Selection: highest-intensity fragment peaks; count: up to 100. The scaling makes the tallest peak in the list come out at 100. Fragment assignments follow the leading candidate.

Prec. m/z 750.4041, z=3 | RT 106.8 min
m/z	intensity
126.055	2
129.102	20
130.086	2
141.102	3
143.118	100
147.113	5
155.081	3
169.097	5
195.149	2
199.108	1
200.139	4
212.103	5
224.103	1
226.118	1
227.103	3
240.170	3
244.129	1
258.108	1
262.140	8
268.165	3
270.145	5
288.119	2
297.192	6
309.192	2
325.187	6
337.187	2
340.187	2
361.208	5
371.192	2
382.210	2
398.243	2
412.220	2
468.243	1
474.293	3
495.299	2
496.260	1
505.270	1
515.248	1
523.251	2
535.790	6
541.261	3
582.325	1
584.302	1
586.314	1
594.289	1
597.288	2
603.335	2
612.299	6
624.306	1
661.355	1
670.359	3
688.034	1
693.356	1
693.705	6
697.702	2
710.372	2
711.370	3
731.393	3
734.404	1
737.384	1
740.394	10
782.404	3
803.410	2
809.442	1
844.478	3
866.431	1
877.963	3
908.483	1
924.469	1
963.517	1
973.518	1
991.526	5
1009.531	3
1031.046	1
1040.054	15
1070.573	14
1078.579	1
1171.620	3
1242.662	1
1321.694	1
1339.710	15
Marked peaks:
y1 +K 147.113
y2 +D 262.140
y3 +V 361.208
y4 +I 474.293
y5 +E 603.335
y6 +Q 731.393
y7 +I 844.478
y8 +E 973.518
y9 +P 1070.573
y9++ 535.790
y10 +T 1171.620
y10++ 586.314
y11 +A 1242.662
y12 +P 1339.710
y12++ 670.359
y13++ +K 734.404
y16++ +SEA 877.963
y19++ +GGL 991.526
y20++ +P 1040.054
y20+++ 693.705
b2 +(cam)-IP 268.165
b3 +G 325.187
b4 +G 382.210
b6 +LS 582.325
b7 +E 711.370
b8 +A 782.404
y1-H2O 129.102
y1-NH3 130.086
y2-H2O 244.129
y12-H2O 1321.694
y12-H2O++ 661.355
y20-H2O++ 1031.046
b7-H2O 693.356
a1 143.118
a2 240.170
a3 297.192
int PA-CO 141.102
int PG 155.081
int PA 169.097
int TP 199.108
int AK 200.139
int PGG 212.103
int PE 227.103
int QE 258.108
int PAT 270.145
int SEA 288.119
int PEI 340.187
int EIQ 371.192
int KPAT 398.243
int PGGLS 412.220
int PEIQ 468.243
int PGGLSE 541.261
int PEIQE 597.288
int PEIQEI 710.372
Sequences that fit:
1. (cam)-IPGGLSEAKPATPEIQEIVDK (confidence 90%)
Molecular formula: C99H165N25O34 | Monoisotopic mass: 2248.1951 Da | Precursor error: -2.0 ppm | Share of listed intensity explained: 85% | Cleavages seen: 20 of 20 | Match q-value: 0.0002 | Source protein: Cystatin-A (CSTA, P01040) | Location: 2-22 | Organism: Homo sapiens | Measured neutral mass: 2248.190 Da | Order not fixed by the main ion series: none

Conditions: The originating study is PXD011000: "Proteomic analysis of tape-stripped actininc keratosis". Biological source: Homo sapiens. The study evaluates tape stripping of the stratum corneum as a non-invasive way to profile the skin proteome in actinic keratosis. Tape strips from lesional and normal skin of five patients were analysed by label-free LC-MS/MS, each in two technical replicate injections. Experimental condition: material: skin stratum corneum (tape strip); clinical group: actinic keratosis lesion. Proteolysis: trypsin. Note that the data were acquired on Q Exactive with HCD fragmentation.